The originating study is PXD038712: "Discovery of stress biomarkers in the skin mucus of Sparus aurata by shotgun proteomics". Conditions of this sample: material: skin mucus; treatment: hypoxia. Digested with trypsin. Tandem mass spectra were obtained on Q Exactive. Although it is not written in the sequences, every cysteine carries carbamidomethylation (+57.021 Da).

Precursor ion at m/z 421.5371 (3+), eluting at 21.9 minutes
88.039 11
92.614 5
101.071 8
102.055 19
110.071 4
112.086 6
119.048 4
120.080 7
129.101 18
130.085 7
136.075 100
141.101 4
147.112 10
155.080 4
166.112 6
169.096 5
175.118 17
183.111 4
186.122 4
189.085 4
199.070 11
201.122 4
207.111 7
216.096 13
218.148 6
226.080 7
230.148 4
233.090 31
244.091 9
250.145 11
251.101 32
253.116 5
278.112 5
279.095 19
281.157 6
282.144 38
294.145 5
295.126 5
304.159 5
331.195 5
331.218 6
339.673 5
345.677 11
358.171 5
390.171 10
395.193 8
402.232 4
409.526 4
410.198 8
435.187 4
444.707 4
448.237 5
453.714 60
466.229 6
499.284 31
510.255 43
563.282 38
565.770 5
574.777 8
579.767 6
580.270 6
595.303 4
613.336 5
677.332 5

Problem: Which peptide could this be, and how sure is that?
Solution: NELSEETERR (99%)

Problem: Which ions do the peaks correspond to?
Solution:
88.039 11 unassigned
92.614 5 unassigned
101.071 8 unassigned
102.055 19 imm E
110.071 4 unassigned
112.086 6 imm R-17
119.048 4 unassigned
120.080 7 unassigned
129.101 18 unassigned
130.085 7 unassigned
136.075 100 unassigned
141.101 4 unassigned
147.112 10 unassigned
155.080 4 unassigned
166.112 6 y2^2
169.096 5 unassigned
175.118 17 y1
183.111 4 unassigned
186.122 4 unassigned
189.085 4 unassigned
199.070 11 unassigned
201.122 4 unassigned
207.111 7 unassigned
216.096 13 a2
218.148 6 unassigned
226.080 7 b2-18
230.148 4 unassigned
233.090 31 unassigned
244.091 9 b2
250.145 11 unassigned
251.101 32 unassigned
253.116 5 unassigned
278.112 5 unassigned
279.095 19 unassigned
281.157 6 y4^2
282.144 38 unassigned
294.145 5 unassigned
295.126 5 unassigned
304.159 5 unassigned
331.195 5 unassigned
331.218 6 y2
339.673 5 unassigned
345.677 11 y5^2
358.171 5 unassigned
390.171 10 unassigned
395.193 8 unassigned
402.232 4 unassigned
409.526 4 unassigned
410.198 8 y6^2
435.187 4 unassigned
444.707 4 y7-18^2
448.237 5 unassigned
453.714 60 y7^2
466.229 6 unassigned
499.284 31 unassigned
510.255 43 y8^2
563.282 38 unassigned
565.770 5 y9-18^2
574.777 8 y9^2
579.767 6 unassigned
580.270 6 unassigned
595.303 4 unassigned
613.336 5 unassigned
677.332 5 unassigned

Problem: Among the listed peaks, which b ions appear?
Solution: b2.

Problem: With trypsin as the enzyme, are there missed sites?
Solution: No cut occurred after R9, so the count is 1.